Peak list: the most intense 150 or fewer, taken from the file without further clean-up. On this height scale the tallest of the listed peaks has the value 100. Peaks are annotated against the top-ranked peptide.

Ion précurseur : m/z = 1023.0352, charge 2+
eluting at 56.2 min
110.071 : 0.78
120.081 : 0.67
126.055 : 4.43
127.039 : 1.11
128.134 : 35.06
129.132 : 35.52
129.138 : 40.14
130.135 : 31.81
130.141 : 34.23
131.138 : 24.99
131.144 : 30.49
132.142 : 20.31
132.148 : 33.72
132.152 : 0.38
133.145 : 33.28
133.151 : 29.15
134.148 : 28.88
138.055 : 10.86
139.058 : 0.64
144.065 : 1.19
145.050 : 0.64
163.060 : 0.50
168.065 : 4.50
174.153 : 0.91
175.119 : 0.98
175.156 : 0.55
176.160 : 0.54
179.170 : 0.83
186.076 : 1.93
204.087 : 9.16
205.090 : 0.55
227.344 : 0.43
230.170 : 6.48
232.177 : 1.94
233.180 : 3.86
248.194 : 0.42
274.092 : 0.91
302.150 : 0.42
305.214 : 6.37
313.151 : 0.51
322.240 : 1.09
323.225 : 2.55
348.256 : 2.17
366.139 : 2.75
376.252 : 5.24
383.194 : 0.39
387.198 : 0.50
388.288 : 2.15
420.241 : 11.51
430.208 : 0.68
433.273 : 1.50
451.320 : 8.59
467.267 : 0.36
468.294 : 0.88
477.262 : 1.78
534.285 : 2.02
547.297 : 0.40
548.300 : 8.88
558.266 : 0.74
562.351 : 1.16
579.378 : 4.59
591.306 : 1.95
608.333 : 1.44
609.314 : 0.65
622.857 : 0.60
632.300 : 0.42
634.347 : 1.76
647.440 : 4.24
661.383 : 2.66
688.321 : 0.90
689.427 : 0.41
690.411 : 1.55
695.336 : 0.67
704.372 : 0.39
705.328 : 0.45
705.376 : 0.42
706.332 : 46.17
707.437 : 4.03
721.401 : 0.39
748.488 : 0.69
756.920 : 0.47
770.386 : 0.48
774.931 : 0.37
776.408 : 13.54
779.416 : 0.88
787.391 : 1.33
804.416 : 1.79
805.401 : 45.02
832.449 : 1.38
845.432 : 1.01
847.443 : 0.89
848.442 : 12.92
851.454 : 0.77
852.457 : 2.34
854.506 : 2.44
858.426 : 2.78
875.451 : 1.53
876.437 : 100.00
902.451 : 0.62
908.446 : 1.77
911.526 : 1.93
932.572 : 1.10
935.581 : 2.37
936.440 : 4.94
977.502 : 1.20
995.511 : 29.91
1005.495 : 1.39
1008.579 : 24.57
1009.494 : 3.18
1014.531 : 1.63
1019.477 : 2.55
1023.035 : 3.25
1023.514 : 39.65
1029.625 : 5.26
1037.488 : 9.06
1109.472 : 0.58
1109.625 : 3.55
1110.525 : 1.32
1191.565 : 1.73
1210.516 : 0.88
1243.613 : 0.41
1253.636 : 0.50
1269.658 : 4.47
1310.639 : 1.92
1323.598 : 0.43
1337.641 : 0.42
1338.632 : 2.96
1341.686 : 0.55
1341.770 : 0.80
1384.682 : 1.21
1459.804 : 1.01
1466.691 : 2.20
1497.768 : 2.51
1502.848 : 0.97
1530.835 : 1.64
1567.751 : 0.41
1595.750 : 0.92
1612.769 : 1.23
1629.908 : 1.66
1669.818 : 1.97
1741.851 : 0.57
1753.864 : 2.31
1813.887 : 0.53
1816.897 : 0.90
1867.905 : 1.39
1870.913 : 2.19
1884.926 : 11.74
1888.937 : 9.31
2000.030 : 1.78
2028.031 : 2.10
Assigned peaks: 451.320 (y1 +K[+304.2071]), 579.378 (y2 +Q), 707.437 (y3 +Q), 854.506 (y4 +F), 911.526 (y5 +G), 1008.579 (y6 +P), 1109.625 (y7 +T), 1269.658 (y8 +C[+57.0215]), 1384.682 (y9 +D), 1497.768 (y10 +L), 1669.818 (y12 +GD), 376.252 (b1 +[+304.2071]-A), 433.273 (b2 +G), 548.300 (b3 +D), 661.383 (b4 +L), 776.408 (b5 +D), 936.440 (b6 +C[+57.0215]), 1037.488 (b7 +T), 1191.565 (b9 +PG), 1338.632 (b10 +F), 1466.691 (b11 +Q), 562.351 (y2-NH3), 689.427 (y3-H2O), 690.411 (y3-NH3), 1019.477 (b7-H2O), 348.256 (a1), 908.446 (a6), 1009.494 (a7), 1310.639 (a10), 1023.035 (p²⁺), 302.150 (PGF internal), 430.208 (PGFQ internal), 558.266 (PGFQQ internal), 120.081 (imm(F)), 305.214 (cleaved tag), 128.134 (reporter ion), 129.132 (reporter ion), 129.138 (reporter ion), 130.135 (reporter ion), 130.141 (reporter ion), 131.138 (reporter ion), 131.144 (reporter ion), 132.142 (reporter ion), 132.148 (reporter ion), 132.152 (reporter ion), 133.145 (reporter ion), 133.151 (reporter ion), 134.148 (reporter ion)
Best match: [+304.2071]-AGDLDC[+57.0215]TPGFQQK[+304.2071], probability 0.99
Modifications: a TMTpro tag on the N-terminus, carbamidomethylation on C6 and a TMTpro tag on K13 | Chemical formula: C76[13C]14H143N19[15N]4O28S | Calculated mass: 2044.0545 Da | Error: +0.7 ppm | Explained intensity: 54% | Bonds covered: 12 of 12 | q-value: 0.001 | From protein: Cadherin-13 (Cdh13, F1M7X3) | Protein's organism: Rattus norvegicus | Cleavage: one end was not made by the enzyme | Order taken from the database: none

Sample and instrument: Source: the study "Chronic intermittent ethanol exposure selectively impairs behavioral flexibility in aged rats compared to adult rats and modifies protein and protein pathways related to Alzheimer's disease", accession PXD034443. The biological source of the sample is Rattus norvegicus. Sample conditions: material: hippocampus; time: aged (70 weeks old at start); tmt mix: ethanol gavage and water gavage rats; fraction: 22. Cleavage enzyme: trypsin. Instrument = Q Exactive HF.